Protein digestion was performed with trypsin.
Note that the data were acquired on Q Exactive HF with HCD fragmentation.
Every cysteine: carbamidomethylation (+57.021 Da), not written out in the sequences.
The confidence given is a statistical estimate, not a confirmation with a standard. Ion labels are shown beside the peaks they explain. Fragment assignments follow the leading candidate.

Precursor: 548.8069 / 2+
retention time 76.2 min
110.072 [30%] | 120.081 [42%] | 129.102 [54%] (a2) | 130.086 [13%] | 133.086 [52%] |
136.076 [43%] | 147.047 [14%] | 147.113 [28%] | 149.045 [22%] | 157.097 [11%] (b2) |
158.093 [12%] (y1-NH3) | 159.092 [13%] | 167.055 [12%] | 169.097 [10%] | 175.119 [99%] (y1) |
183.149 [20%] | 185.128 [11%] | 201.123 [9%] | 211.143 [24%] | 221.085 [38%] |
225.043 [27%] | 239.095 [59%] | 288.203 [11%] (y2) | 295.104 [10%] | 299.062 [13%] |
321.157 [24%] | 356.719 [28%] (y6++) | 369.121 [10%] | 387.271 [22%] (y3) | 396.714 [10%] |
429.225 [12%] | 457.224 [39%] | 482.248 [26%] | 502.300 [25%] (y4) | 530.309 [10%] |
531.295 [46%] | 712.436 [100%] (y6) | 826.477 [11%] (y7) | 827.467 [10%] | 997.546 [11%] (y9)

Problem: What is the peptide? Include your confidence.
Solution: VGNNPIDVIR (secure, 99%)

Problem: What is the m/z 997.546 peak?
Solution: The identity of the m/z 997.546 peak is y9: the last 9 residues (GNNPIDVIR), charge 1+.